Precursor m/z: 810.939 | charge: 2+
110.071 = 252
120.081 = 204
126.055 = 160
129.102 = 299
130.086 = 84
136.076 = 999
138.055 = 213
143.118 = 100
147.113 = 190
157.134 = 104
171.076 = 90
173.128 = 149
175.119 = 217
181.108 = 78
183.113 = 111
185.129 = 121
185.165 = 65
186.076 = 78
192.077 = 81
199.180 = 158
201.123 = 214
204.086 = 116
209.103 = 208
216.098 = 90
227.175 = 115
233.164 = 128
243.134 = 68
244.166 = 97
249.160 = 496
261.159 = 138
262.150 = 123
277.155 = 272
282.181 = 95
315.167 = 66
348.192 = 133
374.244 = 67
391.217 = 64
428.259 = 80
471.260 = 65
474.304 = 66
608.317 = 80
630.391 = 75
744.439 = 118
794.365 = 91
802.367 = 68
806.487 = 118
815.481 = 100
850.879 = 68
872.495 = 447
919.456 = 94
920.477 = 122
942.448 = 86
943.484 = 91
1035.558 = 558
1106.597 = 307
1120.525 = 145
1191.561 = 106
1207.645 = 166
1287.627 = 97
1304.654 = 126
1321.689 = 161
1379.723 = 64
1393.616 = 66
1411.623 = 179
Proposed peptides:
- VTVNTAYGANGVSVLR	0.99
Formula: C70H117N21O23 | Bond coverage: 11 of 15 | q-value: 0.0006 | Protein match: Neuroplastin (NPTN, A0A3Q1LL79) | Location: 87-102 | Organism: Bos taurus | Measured neutral mass: 1619.863 Da
Interpreted peaks: 136.076 Imm-Y; 173.128 a2; 175.119 y1; 183.113 b2-H2O; 201.123 b2; 282.181 b3-H2O; 315.167 int. TVN; 474.304 y4; 630.391 y6; 744.439 y7; 815.481 y8; 872.495 y9; 1035.558 y10; 1106.597 y11; 1207.645 y12; 1304.654 y13-NH3; 1321.689 y13

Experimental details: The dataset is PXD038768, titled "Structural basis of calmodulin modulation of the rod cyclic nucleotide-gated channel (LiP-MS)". Derived from Bos taurus. Recorded for this sample: material: rod outer segment membranes. Digestion enzyme: trypsin. Setup: Orbitrap Exploris 480, HCD.